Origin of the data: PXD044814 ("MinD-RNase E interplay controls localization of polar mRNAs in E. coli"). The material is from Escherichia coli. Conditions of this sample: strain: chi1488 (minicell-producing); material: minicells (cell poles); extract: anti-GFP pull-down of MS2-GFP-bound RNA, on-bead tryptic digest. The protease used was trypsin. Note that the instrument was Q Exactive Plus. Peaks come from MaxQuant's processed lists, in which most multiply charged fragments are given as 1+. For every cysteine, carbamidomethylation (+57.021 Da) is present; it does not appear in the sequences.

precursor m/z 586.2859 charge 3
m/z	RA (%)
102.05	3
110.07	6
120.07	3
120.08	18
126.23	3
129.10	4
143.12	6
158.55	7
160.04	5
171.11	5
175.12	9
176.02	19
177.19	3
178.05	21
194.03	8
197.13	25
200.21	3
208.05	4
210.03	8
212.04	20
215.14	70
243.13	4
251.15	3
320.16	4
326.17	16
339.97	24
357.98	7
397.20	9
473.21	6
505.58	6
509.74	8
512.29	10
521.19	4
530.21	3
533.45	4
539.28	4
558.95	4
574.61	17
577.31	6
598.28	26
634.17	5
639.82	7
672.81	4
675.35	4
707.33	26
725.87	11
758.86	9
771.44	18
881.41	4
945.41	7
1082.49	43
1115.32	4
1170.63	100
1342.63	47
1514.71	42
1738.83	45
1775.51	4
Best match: ELTAFLHNM(ox)GDHVTR
Match probability: 0.99
Formula: C75H117N23O24S
Theoretical neutral mass: 1755.8363 Da
Intensity explained: 45%
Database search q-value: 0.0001
From protein: Beta-lactamase (blaTEM-1, Q4AE67)
Neutral mass: 1755.836 Da
Stretches of unproven order: E1-L2, N8-D11, H12-T14
Interpreted peaks:
m/z 215.14: a2
m/z 1342.63: y11
m/z 1082.49: y9
m/z 1514.71: y13
m/z 598.28: y10++
m/z 707.33: y12++
m/z 120.08: imm F
m/z 326.17: b3-H2O
m/z 512.29: y4
m/z 397.20: b4-H2O
m/z 175.12: y1
m/z 945.41: y8
m/z 110.07: imm H
m/z 473.21: y8++
m/z 243.13: b2
m/z 881.41: y8-CH4SO
m/z 320.16: int. TAF
m/z 251.15: int. LH
m/z 102.05: a1